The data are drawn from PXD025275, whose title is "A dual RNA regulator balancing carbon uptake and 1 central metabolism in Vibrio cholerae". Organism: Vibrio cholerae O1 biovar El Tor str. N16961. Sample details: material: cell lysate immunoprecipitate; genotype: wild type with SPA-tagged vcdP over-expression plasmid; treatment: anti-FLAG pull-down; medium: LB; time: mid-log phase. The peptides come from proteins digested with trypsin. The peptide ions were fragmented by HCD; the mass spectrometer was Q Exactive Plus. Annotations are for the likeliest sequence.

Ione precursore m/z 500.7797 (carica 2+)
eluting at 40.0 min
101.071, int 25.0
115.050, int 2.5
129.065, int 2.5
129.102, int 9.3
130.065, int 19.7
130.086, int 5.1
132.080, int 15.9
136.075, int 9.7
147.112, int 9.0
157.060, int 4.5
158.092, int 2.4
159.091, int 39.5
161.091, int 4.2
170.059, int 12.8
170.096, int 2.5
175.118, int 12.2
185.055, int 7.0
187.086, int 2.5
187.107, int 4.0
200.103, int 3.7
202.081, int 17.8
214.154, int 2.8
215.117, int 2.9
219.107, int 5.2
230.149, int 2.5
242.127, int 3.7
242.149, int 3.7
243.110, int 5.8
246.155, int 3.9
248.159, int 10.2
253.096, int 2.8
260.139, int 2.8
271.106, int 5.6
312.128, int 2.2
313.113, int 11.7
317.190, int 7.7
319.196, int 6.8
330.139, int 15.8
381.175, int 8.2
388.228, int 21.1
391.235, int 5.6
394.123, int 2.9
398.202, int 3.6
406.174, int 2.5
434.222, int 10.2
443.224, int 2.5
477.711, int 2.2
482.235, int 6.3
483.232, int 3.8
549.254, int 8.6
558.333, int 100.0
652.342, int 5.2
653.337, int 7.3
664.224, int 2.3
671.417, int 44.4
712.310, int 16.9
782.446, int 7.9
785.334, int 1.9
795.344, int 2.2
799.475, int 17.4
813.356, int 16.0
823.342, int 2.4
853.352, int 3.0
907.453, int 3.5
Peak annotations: 175.118 = y1+, 246.155 = y2+, 317.190 = y3+, 388.228 = y4+, 558.333 = y6+, 671.417 = y7+, 799.475 = y8+, 202.081 = b2+, 330.139 = b3+, 443.224 = b4+, 158.092 = y1-NH3+, 782.446 = y8-NH3+, 185.055 = b2-NH3+, 312.128 = b3-H2O+, 313.113 = b3-NH3+, 482.235 = b5-H2O+, 214.154 = QL-CO internal, 242.149 = QL internal, 101.071 = imm Q
Call: SNQLGLAAAR - 99%
Molecular formula: C41H73N15O14
Calculated mass: 999.5461 Da
Explained intensity: 51%
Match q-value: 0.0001
Neutral mass: 999.545 Da
Order not fixed by the main ion series: S1-N2, G5-L6